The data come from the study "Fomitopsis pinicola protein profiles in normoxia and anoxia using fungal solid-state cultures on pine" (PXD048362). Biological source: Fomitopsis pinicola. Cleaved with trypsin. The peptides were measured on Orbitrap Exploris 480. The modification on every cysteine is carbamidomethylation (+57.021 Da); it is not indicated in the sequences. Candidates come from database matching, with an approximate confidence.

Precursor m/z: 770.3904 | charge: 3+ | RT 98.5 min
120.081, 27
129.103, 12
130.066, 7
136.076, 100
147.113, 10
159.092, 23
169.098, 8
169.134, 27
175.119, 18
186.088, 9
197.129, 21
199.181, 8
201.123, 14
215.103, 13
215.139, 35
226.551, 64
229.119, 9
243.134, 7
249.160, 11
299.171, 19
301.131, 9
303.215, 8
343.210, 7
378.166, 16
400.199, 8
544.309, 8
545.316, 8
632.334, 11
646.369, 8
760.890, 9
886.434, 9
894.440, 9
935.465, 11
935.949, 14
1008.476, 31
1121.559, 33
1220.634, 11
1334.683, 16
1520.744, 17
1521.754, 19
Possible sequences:
- VDYLNAIWNVINFDEAEKR, near certain
Modifications: none
Calculated monoisotopic mass: 2308.1488 Da
Precursor mass error: +0.2 ppm
Share of listed intensity explained: 58%
Bond coverage: 11 of 18
Protein: Superoxide dismutase (FOMPIDRAFT_1025222, S8F5D8)
Residues: 178-196
Assigned peaks: imm. F 120.081; imm. Y 136.076; imm. W 159.092; y1 175.119; int. NA 186.088; b2 215.103; int. LNA 299.171; int. WN 301.131; y2 303.215; b3 378.166; int. WNV 400.199; y5 632.334; y12++ 760.890; y7 894.440; y8 1008.476; y9 1121.559; y10 1220.634; y11 1334.683; y12 1520.744; y12 isotope 1521.754